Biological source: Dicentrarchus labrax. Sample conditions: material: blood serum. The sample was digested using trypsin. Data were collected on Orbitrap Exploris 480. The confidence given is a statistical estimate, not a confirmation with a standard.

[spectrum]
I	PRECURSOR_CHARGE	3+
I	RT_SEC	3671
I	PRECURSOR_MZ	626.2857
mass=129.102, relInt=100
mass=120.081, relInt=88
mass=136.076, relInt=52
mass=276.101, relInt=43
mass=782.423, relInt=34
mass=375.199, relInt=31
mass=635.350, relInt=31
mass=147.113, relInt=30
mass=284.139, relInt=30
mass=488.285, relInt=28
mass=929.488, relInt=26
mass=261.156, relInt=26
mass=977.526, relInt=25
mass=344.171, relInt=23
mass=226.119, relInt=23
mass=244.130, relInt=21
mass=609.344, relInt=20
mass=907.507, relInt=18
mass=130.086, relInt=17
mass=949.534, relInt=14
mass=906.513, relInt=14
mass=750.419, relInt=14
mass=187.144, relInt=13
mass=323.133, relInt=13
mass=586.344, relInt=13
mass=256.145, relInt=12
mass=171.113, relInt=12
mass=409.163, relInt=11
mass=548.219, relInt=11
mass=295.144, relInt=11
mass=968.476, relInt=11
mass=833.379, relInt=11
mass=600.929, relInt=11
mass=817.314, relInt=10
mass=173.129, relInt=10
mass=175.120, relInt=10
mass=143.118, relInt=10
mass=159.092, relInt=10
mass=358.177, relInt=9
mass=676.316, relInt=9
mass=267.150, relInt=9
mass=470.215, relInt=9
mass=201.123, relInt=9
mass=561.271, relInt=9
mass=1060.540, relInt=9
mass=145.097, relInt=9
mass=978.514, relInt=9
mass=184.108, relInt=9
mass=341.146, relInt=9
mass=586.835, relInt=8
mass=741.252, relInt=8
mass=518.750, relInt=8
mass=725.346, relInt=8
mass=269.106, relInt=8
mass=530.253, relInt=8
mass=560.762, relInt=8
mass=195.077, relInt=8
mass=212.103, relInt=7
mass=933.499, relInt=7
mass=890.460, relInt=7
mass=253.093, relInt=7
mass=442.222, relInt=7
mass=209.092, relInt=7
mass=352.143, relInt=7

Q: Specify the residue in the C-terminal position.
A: Lysine, i.e. K.

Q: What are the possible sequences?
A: NPTDHDHMFFFLNNK (0.99)

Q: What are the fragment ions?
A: 120.08: Imm-F; 129.10: y1-18; 130.09: y1-17; 147.11: y1; 184.11: a2; 195.08: b2-17; 212.10: b2; 244.13: y2-17; 261.16: y2; 295.14: b3-18; 358.18: y3-17; 375.20: y3; 409.16: b7^2; 488.29: y4; 548.22: b9^2; 635.35: y5; 725.35: y11^2; 782.42: y6; 817.31: b7; 833.38: y13^2; 929.49: y7; 1060.54: y8

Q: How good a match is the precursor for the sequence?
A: The theoretical m/z is 626.2860, which gives an error of -0.5 ppm.

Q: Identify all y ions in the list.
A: y1, y2, y3, y4, y5, y6, y7, y8, y11 and y13.

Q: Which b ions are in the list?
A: b2, b7 and b9.